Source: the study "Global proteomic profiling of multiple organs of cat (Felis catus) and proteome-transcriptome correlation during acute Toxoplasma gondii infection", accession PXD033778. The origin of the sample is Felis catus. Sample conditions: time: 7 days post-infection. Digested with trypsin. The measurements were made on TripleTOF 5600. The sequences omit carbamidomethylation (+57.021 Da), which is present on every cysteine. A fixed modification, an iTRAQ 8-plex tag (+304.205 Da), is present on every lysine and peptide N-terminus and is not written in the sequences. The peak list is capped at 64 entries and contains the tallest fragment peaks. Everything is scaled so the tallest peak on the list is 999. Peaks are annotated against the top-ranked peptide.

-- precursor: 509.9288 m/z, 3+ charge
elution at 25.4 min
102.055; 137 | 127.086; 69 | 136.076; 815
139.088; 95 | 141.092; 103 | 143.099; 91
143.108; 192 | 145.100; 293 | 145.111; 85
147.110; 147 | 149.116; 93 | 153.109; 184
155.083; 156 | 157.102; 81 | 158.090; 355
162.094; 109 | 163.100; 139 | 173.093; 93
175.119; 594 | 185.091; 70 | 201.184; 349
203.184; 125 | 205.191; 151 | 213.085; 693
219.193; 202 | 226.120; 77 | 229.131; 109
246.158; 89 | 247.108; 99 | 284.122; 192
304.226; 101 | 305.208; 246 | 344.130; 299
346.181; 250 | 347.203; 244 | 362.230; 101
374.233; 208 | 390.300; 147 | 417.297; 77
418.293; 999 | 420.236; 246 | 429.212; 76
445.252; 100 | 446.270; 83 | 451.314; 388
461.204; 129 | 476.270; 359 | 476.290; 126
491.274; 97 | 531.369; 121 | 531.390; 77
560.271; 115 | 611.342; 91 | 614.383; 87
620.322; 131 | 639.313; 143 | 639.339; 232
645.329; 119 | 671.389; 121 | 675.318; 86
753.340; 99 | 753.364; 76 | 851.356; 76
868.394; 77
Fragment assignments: 175.12 y1, 246.16 y2, 347.20 y3, 639.31 y5, 753.36 y6, 868.39 y7, 418.29 b1, 531.39 b2, 158.09 y1-NH3, 229.13 y2-NH3, 851.36 y7-NH3, 390.30 a1, 102.06 immonium E, 136.08 immonium Y
ID: LIEDNEYTAR
Conf.: highly likely
Precursor mass error: -15.5 ppm
Cleavages seen: 8 of 9
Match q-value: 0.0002
Stretches of unproven order: E6-Y7